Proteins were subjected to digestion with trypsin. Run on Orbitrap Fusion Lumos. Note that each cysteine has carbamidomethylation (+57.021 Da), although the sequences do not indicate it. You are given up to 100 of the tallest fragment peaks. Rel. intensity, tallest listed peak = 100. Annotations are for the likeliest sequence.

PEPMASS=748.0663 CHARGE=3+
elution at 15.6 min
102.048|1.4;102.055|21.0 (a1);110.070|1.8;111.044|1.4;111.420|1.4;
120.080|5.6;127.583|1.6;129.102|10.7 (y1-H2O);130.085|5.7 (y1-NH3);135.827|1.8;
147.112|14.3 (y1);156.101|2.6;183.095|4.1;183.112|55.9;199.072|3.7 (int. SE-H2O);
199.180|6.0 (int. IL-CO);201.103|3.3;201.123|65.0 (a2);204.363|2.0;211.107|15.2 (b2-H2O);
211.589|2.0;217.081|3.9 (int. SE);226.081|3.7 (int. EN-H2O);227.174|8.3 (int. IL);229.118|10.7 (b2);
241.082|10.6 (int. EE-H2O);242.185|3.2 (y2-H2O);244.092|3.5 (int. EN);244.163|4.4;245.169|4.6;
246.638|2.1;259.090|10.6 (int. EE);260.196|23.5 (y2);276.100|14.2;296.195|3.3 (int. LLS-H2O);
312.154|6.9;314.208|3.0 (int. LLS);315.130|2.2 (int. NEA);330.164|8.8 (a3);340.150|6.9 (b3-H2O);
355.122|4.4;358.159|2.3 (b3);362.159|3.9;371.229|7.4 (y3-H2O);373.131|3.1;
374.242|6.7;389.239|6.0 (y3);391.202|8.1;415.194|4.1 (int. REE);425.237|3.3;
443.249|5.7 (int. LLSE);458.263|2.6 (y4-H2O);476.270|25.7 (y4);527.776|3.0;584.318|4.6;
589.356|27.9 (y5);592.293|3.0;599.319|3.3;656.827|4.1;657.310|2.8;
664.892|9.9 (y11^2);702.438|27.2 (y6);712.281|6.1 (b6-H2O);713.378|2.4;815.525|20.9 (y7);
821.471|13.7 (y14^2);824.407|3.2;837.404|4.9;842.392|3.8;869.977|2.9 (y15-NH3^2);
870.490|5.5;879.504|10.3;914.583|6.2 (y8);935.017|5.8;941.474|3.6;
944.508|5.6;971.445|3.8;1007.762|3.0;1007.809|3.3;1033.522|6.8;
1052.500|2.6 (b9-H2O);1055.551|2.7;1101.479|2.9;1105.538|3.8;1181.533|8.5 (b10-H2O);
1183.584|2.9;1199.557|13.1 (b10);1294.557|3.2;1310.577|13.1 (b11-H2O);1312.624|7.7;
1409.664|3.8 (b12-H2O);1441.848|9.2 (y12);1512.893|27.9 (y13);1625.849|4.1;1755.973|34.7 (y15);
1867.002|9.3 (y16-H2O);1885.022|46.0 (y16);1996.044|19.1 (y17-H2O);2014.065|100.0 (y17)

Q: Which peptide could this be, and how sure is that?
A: EVEENEALREEVILLSELK (0.99)

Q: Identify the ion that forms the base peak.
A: m/z 2014.065 = y17; the last 17 residues (EENEALREEVILLSELK), charge 1+.

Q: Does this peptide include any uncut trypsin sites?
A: 1; cleavage was missed after R9.

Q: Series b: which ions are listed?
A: b2, b3 and b10.

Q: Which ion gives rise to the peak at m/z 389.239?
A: What appears at m/z 389.239 is y3, namely the last 3 residues (ELK), charge 1+.